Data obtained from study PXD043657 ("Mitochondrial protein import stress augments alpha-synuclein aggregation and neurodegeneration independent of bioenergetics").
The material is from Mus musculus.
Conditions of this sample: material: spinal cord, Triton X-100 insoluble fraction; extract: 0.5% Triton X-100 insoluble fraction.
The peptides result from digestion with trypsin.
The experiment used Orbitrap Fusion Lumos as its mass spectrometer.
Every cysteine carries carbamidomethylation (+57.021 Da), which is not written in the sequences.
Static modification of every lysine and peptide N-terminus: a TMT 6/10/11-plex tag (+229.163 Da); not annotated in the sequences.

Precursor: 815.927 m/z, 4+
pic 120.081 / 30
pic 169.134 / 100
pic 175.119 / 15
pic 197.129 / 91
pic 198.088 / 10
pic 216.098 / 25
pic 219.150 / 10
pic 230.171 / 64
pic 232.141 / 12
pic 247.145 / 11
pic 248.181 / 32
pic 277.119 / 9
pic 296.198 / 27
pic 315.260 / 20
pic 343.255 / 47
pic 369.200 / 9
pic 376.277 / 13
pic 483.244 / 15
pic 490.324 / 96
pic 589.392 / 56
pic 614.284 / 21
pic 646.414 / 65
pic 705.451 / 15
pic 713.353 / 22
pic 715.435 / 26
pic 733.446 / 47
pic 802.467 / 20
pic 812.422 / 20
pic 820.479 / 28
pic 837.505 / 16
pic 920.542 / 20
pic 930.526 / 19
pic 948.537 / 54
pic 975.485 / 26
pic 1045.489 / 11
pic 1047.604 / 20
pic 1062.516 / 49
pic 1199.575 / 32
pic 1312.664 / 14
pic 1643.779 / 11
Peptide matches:
#1 IFVGSSQVPVVFENTDLHSYVVMNHGR: secure, 99%
Formula: C144[13C]4H227N38[15N]O42S
Monoisotopic mass: 3259.6651 Da
Matched intensity: 94%
Bond coverage: 19 of 26
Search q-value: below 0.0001
Source protein: Nidogen-1 (Nid1, P10493)
Position in protein: 440-466
Organism: Mus musculus
Identified fragments:
m/z 169.134: int(VP-CO)
m/z 490.324: b2
m/z 197.129: int(VP)
m/z 646.414: b4
m/z 230.171: tag ion
m/z 589.392: b3
m/z 948.537: b7
m/z 1062.516: y9
m/z 343.255: b1
m/z 733.446: b5
m/z 1199.575: y10
m/z 120.081: immonium F
m/z 820.479: b6
m/z 296.198: int(VPV)
m/z 975.485: y8
m/z 715.435: b5-H2O
m/z 216.098: int(SQ)
m/z 713.353: y6
m/z 614.284: y5
m/z 812.422: y7
m/z 802.467: b6-H2O
m/z 920.542: a7
m/z 315.260: a1
m/z 1047.604: b8
m/z 930.526: b7-H2O
m/z 705.451: a5
m/z 483.244: y4
m/z 175.119: y1
m/z 1312.664: y11
m/z 232.141: y2
m/z 247.145: int(FV)
m/z 1045.489: y9-NH3
m/z 198.088: int(SQ-H2O)
m/z 219.150: int(FV-CO)
m/z 369.200: y3
m/z 277.119: int(FE)